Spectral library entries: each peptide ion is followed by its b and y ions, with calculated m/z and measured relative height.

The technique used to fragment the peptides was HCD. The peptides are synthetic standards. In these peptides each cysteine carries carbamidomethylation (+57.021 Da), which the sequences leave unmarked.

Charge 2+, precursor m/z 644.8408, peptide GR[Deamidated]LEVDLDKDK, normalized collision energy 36
BEGIN PEAKS
147.113  16 = y(1),
215.114  63 = b(2),
262.140  30 = y(2),
328.198  19 = b(3),
367.190  1 = y(6) 2+,
390.235  62 = y(3),
416.724  4 = y(7) 2+,
457.241  15 = b(4),
481.245  7 = y(8) 2+,
505.262  36 = y(4),
537.787  18 = y(9) 2+,
618.346  55 = y(5),
733.373  84 = y(6),
832.441  100 = y(7),
961.484  85 = y(8),
1074.568  72 = y(9)
END PEAKS

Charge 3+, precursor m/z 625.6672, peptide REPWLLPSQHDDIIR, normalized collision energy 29
BEGIN PEAKS
175.119  7 = y(1),
285.145  5 = b(4) 2+,
286.151  4 = b(2),
341.687  6 = b(5) 2+,
384.704  18 = y(6) 2+,
398.229  4 = b(6) 2+,
401.287  9 = y(3),
448.733  3 = y(7) 2+,
492.249  4 = y(8) 2+,
516.314  9 = y(4),
540.775  100 = y(9) 2+,
569.283  22 = b(4),
597.317  14 = y(10) 2+,
622.830  5 = b(10) 2+,
631.341  21 = y(5),
680.344  5 = b(11) 2+,
682.367  76 = b(5),
737.857  10 = b(12) 2+,
768.400  29 = y(6),
794.399  6 = b(13) 2+,
795.451  83 = b(6),
850.941  3 = b(14) 2+,
896.458  7 = y(7),
979.536  5 = b(8),
983.490  17 = y(8),
1080.543  73 = y(9),
1107.595  11 = b(9),
1193.627  4 = y(10)
END PEAKS

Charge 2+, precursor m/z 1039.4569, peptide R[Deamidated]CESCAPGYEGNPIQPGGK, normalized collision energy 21
BEGIN PEAKS
204.134  1 = y(2),
318.123  4 = b(2),
358.208  100 = y(4),
447.166  3 = b(3),
486.267  16 = y(5),
534.198  2 = b(4),
694.228  2 = b(5),
696.404  22 = y(7),
765.265  22 = b(6),
867.468  11 = y(9),
880.899  2 = y(17) 2+,
960.914  5 = y(18) 2+,
996.511  8 = y(10),
1082.403  4 = b(9),
1159.574  2 = y(11),
1211.446  5 = b(10),
1216.596  2 = y(12),
1313.648  53 = y(13),
1382.510  10 = b(12),
1384.686  9 = y(14),
1592.647  5 = b(14),
1631.748  2 = y(16),
1720.705  17 = b(15)
END PEAKS

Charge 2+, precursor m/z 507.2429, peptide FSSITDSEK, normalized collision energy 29
BEGIN PEAKS
147.113  6 = y(1),
235.108  39 = b(2),
276.155  2 = y(2),
322.140  3 = b(3),
363.187  19 = y(3),
478.214  10 = y(4),
579.262  48 = y(5),
692.346  20 = y(6),
779.378  100 = y(7),
866.410  68 = y(8)
END PEAKS

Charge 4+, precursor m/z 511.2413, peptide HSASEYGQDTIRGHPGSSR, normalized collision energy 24
BEGIN PEAKS
225.098  12 = b(2),
252.132  100 = y(5) 2+,
296.135  2 = b(3),
338.140  2 = b(6) 2+,
349.183  2 = y(3),
356.528  7 = y(10) 3+,
366.651  5 = b(7) 2+,
383.167  2 = b(4),
394.871  2 = y(11) 3+,
406.204  8 = y(4),
437.557  5 = y(12) 3+,
456.564  13 = y(13) 3+,
483.765  4 = y(9) 2+,
503.257  23 = y(5),
510.918  32 = y(14) 3+,
512.210  25 = b(5),
513.903  18 = b(14) 3+,
534.289  12 = y(10) 2+,
553.933  2 = y(15) 3+,
565.261  2 = b(16) 3+,
582.943  10 = y(16) 3+,
591.802  32 = y(11) 2+,
606.622  18 = y(17) 3+,
635.633  17 = y(18) 3+,
655.832  12 = y(12) 2+,
675.273  9 = b(6),
684.342  23 = y(13) 2+,
701.821  4 = b(13) 2+,
732.295  5 = b(7),
765.874  9 = y(14) 2+,
770.350  52 = b(14) 2+,
830.395  2 = y(15) 2+,
873.911  4 = y(16) 2+,
975.380  2 = b(9)
END PEAKS

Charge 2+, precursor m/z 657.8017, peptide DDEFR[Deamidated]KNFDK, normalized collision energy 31
BEGIN PEAKS
147.113  38 = y(1),
231.061  58 = b(2),
262.140  23 = y(2),
360.104  76 = b(3),
409.208  17 = y(3),
478.253  12 = y(7) 2+,
507.172  24 = b(4),
523.251  41 = y(4),
542.775  11 = y(8) 2+,
600.288  11 = y(9) 2+,
651.346  100 = y(5),
808.431  10 = y(6),
906.395  2 = b(7),
955.500  9 = y(7),
1053.464  2 = b(8),
1084.542  2 = y(8),
1168.491  5 = b(9)
END PEAKS

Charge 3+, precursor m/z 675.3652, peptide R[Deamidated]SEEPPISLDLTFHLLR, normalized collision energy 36
BEGIN PEAKS
175.119  13 = y(1),
245.124  2 = b(2),
269.677  6 = y(4) 2+,
288.203  3 = y(2),
343.211  2 = y(5) 2+,
401.287  10 = y(3),
450.277  6 = y(7) 2+,
503.210  2 = b(4),
538.346  17 = y(4),
564.332  2 = y(9) 2+,
607.848  13 = y(10) 2+,
664.390  3 = y(11) 2+,
685.414  18 = y(5),
712.917  26 = y(12) 2+,
761.443  100 = y(13) 2+,
786.462  24 = y(6),
899.546  19 = y(7),
1014.573  32 = y(8),
1127.657  12 = y(9),
1214.689  36 = y(10),
1327.773  9 = y(11),
1424.826  9 = y(12)
END PEAKS

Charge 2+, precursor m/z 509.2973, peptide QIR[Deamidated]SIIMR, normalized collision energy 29
BEGIN PEAKS
175.119  12 = y(1),
242.150  8 = b(2),
306.159  24 = y(2),
310.183  2 = y(5) 2+,
388.726  3 = y(6) 2+,
399.235  2 = b(3),
419.243  53 = y(3),
445.268  1 = y(7) 2+,
532.328  24 = y(4),
619.360  100 = y(5),
776.445  35 = y(6),
889.529  3 = y(7)
END PEAKS

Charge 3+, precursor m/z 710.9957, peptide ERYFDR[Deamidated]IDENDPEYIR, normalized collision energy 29
BEGIN PEAKS
175.119  9 = y(1),
286.151  4 = b(2),
288.203  10 = y(2),
339.184  24 = y(5) 2+,
396.698  1 = y(6) 2+,
451.266  11 = y(3),
580.309  8 = y(4),
596.283  6 = b(4),
677.362  100 = y(5),
710.839  71 = y(11) 2+,
792.389  19 = y(6),
868.395  21 = b(6),
906.432  20 = y(7),
981.479  11 = b(7),
1035.474  13 = y(8),
1096.506  6 = b(8),
1150.501  28 = y(9)
END PEAKS

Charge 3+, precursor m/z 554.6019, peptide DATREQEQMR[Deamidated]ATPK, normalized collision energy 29
BEGIN PEAKS
147.113  12 = y(1),
187.071  57 = b(2),
244.166  71 = y(2),
287.171  4 = y(5) 2+,
345.213  32 = y(3),
351.164  5 = b(6) 2+,
352.692  13 = y(6) 2+,
415.686  34 = b(7) 2+,
416.250  37 = y(4),
444.220  6 = b(4),
479.715  24 = b(8) 2+,
545.235  7 = b(9) 2+,
573.263  11 = b(5),
573.336  37 = y(5),
687.843  15 = y(11) 2+,
701.321  57 = b(6),
704.376  67 = y(6),
738.367  100 = y(12) 2+,
830.364  63 = b(7),
832.435  32 = y(7),
958.422  44 = b(8),
961.477  7 = y(8),
1089.463  12 = b(9)
END PEAKS

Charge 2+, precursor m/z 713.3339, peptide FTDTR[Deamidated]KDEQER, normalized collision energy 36
BEGIN PEAKS
175.119  18 = y(1),
249.123  17 = b(2),
304.162  4 = y(2),
364.150  9 = b(3),
402.696  10 = y(6) 2+,
432.220  14 = y(3),
465.198  9 = b(4),
531.762  2 = y(8) 2+,
561.263  39 = y(4),
622.283  5 = b(5),
639.800  2 = y(10) 2+,
676.290  52 = y(5),
804.385  100 = y(6),
961.470  2 = y(7),
1062.517  2 = y(8)
END PEAKS

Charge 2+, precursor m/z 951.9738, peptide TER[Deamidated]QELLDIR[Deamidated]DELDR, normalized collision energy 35
BEGIN PEAKS
175.119  86 = y(1),
231.098  100 = b(2),
290.146  18 = y(2),
388.183  32 = b(3),
403.230  29 = y(3),
516.241  3 = b(4),
532.273  77 = y(4),
645.284  5 = b(5),
647.299  85 = y(5),
804.385  22 = y(6),
901.450  10 = y(14) 2+,
917.469  30 = y(7),
1032.496  38 = y(8),
1145.580  25 = y(9),
1258.664  18 = y(10),
1371.675  10 = b(11),
1387.706  8 = y(11)
END PEAKS